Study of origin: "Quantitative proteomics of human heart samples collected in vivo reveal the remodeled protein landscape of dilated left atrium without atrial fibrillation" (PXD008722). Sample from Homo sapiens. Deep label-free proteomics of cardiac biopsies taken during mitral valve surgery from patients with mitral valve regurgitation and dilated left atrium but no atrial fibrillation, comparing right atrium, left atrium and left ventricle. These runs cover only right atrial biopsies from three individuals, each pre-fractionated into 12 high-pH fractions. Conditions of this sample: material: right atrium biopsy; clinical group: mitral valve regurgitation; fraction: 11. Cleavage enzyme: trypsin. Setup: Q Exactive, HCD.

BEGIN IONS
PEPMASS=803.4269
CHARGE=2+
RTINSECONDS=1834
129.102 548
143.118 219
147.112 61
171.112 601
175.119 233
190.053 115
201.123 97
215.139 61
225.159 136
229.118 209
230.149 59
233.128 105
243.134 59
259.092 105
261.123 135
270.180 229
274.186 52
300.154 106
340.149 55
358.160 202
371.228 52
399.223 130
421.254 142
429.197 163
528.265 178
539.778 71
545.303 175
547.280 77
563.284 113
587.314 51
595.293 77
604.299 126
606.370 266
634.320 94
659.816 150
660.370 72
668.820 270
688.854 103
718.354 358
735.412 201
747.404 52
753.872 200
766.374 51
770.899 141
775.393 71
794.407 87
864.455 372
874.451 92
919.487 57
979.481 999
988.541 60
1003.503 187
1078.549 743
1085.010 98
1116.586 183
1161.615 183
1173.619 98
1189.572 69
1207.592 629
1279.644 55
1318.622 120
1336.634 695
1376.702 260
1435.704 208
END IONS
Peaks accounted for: y(1)-H2O 129.10, y(1) 147.11, b(2) 230.15, y(6) 547.28, b(11)²⁺ 587.31, y(7) 660.37, y(13)²⁺ 688.85, y(8) 775.39, precursor-H2O²⁺ 794.41, y(9) 874.45, y(10) 1003.50, b(10) 1116.59, b(11) 1173.62, y(12) 1279.64, y(13) 1376.70
Match: TKPYIQ[Deamidated]VDIGGGQTK - 0.90
Modifications: deamidation on Q6
Precursor mass error: -1.1 ppm
Share of listed intensity explained: 17%
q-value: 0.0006
Source protein: Endoplasmic reticulum chaperone BiP (HSPA5, P11021)
Residues: 124-138
Observed mass: 1604.839 Da
Stretches of unproven order: T1-K2, Y4-I5, G12-T14